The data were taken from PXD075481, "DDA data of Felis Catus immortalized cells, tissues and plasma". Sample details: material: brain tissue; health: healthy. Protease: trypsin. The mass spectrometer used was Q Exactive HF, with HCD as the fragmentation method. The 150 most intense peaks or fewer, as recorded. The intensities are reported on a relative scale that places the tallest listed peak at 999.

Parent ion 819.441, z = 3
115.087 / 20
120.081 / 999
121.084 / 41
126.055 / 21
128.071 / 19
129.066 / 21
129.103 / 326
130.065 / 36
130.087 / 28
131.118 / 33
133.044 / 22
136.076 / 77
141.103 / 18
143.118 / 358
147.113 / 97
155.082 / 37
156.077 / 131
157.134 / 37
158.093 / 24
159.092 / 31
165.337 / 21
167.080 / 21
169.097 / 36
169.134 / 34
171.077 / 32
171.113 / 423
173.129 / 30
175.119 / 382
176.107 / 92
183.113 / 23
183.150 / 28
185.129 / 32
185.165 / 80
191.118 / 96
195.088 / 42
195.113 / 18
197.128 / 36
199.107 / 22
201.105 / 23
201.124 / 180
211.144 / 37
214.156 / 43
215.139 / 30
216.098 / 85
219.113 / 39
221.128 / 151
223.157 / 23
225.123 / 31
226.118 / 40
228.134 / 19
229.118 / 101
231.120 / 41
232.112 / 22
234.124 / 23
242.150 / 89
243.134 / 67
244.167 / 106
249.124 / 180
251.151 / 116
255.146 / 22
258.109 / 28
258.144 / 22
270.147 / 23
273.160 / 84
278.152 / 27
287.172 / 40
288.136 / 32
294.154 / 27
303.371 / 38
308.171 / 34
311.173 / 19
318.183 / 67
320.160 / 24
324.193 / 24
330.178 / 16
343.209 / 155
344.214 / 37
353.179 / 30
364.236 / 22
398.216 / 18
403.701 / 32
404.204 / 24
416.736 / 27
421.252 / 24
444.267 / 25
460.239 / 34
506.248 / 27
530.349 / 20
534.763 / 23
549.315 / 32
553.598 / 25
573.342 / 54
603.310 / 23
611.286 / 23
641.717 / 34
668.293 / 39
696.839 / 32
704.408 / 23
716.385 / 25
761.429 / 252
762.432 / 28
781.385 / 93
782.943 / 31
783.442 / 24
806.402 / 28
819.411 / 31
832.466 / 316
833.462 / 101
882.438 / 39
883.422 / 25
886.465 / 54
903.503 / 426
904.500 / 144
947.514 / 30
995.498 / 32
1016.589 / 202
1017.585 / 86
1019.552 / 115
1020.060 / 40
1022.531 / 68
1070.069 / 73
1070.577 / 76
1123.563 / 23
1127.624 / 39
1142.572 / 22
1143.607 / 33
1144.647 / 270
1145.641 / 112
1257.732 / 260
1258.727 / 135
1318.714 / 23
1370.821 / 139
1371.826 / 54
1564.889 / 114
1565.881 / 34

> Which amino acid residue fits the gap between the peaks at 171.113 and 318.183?
Observed difference: 147.070. Matching residue: phenylalanine (F). Residue mass: 147.068.

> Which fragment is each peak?
imm. F 120.081; imm. F M+1 121.084; int. AG 129.066; a2 143.118; int. IA-CO 157.134; y1-NH3 158.093; b2 171.113; y1 175.119; int. IA 185.129; int. AF-CO 191.118; int. GH 195.088; int. EV-CO 201.124; int. IQ-CO 214.156; int. AGS 216.098; int. AF 219.113; int. FT-CO 221.128; int. HL-CO 223.157; int. NL 228.134; int. EV 229.118; int. IQ 242.150; int. FT 249.124; int. HL 251.151; int. VGH 294.154; int. GHL 308.171; b3 318.183; int. AFT 320.160; int. HLI 364.236; y8^2 416.736; y4 530.349; b11-H2O^2 534.763; y6 704.408; y7 761.429; y7 M+1 762.432; y15^2 782.943; y15^2 M+1 783.442; y8 832.466; y9-NH3 886.465; y9 903.503; y9 M+1 904.500; y10 1016.589; y10 M+1 1017.585; y20^2 1019.552; y20^2 M+1 1020.060; y21^2 1070.069; y21^2 M+1 1070.577; y11-NH3 1127.624; y22^2 1143.607; y11 1144.647; y11 M+1 1145.641; y12 1257.732; y12 M+1 1258.727; y13 1370.821; y13 M+1 1371.826; y15 1564.889; y15 M+1 1565.881

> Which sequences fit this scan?
1. VAFTGSTEVGHLIQIAAGSSNLKR 99%

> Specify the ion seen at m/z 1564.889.
That's y15 at m/z 1564.889, in other words the last 15 residues (GHLIQIAAGSSNLKR), charge 1+.